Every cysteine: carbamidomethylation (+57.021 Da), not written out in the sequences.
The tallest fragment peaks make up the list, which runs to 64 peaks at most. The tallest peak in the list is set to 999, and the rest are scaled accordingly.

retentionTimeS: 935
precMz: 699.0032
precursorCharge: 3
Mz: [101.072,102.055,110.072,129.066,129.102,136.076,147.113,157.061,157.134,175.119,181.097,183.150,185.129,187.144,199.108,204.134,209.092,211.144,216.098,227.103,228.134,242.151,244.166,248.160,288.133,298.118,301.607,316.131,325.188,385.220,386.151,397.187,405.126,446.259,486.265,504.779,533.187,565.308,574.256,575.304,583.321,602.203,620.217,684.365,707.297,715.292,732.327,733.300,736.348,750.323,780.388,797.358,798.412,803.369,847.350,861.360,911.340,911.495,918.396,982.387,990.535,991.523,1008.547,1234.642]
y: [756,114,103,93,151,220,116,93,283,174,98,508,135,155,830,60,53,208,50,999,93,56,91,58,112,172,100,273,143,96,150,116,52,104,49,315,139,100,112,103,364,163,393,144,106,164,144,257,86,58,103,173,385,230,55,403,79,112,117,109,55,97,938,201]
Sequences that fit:
1. M(+15.99)PCQSLQPEPINTPTHTK, high
Mods: oxidation on M1
Precursor mass error: +0.2 ppm
Intensity explained: 50%
Measured neutral mass: 2093.988 Da
Fragment matches: 1008.547 [y9+], 101.072 [Q immonium], 861.360 [b7+], 620.217 [b5+], 798.412 [y7+], 583.321 [y5+], 504.779 [y9++], 733.300 [b6+], 1234.642 [y11+], 797.358 [b7-CH4SO+], 715.292 [b6-H2O+], 602.203 [b5-H2O+], 129.102 [y1-H2O+], 386.151 [int. PCQ], 684.365 [y6+], 325.188 [int. PIN], 533.187 [b4+], 147.113 [y1+], 102.055 [E immonium], 911.495 [y8+], 110.072 [H immonium], 565.308 [y5-H2O+], 181.097 [b2-CH4SO+], 991.523 [y9-NH3+], 385.220 [y3+], 248.160 [y2+], 990.535 [y9-H2O+], 405.126 [b3+], 486.265 [y4+]

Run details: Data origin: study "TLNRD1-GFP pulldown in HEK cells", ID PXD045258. The sample material stems from Homo sapiens. GFP-Trap pulldown from HEK293T lysates; SDS-PAGE short run, lanes cut into five bands, in-gel reduction, alkylation and trypsin digestion; nano-LC C18 30-min gradient on Q Exactive, top-10 DDA HCD. Recorded for this sample: strain: HEK293T; material: cell lysate; genotype: transient expression of GFP-TLNRD1; treatment: GFP-TLNRD1 bait; medium: DMEM with 10% fetal bovine serum; extract: GFP-Trap pulldown. Enzyme used for proteolysis: trypsin. Mass spectrometer Orbitrap Fusion Lumos, fragmentation HCD.